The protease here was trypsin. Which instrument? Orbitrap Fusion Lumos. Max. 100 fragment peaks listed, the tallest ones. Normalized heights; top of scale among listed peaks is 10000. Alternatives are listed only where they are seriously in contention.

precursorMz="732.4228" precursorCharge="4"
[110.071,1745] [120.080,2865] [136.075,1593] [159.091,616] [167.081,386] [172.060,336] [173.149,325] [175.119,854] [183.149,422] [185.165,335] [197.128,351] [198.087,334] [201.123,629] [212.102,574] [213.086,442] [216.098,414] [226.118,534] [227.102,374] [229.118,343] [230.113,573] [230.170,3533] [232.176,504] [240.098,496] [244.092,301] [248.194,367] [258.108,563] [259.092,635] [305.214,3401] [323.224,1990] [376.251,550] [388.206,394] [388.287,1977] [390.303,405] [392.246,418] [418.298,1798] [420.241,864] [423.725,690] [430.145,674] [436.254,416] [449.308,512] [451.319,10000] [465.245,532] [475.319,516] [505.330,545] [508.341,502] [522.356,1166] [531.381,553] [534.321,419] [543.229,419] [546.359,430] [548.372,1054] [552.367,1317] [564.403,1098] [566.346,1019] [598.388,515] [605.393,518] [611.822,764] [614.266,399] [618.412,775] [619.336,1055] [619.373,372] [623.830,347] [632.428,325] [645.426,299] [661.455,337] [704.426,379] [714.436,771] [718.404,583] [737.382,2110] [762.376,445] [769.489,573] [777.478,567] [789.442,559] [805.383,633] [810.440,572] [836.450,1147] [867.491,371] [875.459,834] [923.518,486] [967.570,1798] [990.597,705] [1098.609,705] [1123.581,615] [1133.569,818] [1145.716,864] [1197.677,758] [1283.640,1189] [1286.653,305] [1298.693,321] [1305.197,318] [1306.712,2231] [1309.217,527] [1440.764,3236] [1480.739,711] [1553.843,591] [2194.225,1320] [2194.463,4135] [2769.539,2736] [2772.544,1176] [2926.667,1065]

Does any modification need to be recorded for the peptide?
Yes. On the peptide: a TMTpro tag on the N-terminus, a TMTpro tag on K2, a TMTpro tag on K12 and a TMTpro tag on K14.

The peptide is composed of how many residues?
14 residues.

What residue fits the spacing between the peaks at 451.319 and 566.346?
Gap: 115.027 | Match: aspartate (D) | Residue mass: 115.027

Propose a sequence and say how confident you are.
1. [TMTpro]-DK[TMTpro]DMVQDLLDFK[TMTpro]DK[TMTpro] | confident, 99%

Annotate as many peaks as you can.
451.319 is y1, 566.346 is y2, 1145.716 is y4, 420.241 is b1, 967.570 is b3, 1098.609 is b4, 1197.677 is b5, 1440.764 is b7, 1553.843 is b8, 392.246 is a1, 2926.667 is prec, 120.080 is imm(F), 305.214 is intact tag